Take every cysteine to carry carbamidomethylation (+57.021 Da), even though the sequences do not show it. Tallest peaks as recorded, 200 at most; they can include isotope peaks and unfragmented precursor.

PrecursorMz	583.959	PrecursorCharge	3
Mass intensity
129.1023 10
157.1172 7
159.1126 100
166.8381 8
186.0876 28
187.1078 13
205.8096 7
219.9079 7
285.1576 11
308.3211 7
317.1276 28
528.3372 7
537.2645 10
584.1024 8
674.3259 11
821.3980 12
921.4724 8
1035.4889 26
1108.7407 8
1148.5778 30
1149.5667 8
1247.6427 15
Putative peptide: SVMGQVLDVFHDAFGK
Confidence: highly likely
Theoretical neutral mass: 1748.8556 Da; Organism: Trichoplusia ni; Order not fixed by the main ion series: S1-V2, M3-Q5, D8-V9, D12-K16
Fragment assignments: 537.26 [y5], 674.33 [y6], 821.40 [y7], 1035.49 [y9], 1148.58 [y10], 1247.64 [y11], 187.11 [b2], 129.10 [y1-H2O], 159.11 [a2], 186.09 [internal GQ], 285.16 [internal GQV], 317.13 [internal MGQ]

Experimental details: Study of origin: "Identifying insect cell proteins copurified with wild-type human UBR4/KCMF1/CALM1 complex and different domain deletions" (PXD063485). Organism(s): Trichoplusia ni. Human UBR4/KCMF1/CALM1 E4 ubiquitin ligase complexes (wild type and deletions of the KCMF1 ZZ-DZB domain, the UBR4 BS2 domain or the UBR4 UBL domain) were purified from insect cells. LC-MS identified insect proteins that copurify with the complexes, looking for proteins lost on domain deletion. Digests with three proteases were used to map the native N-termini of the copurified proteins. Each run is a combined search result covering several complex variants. Conditions of this sample: strain: High Five cells; material: purified recombinant human UBR4/KCMF1/CALM1 complex with copurified insect proteins; extract: HisTrap affinity and size-exclusion purification. Proteins were digested with trypsin. The peptide ions were fragmented by HCD; the mass spectrometer was Orbitrap Exploris 480.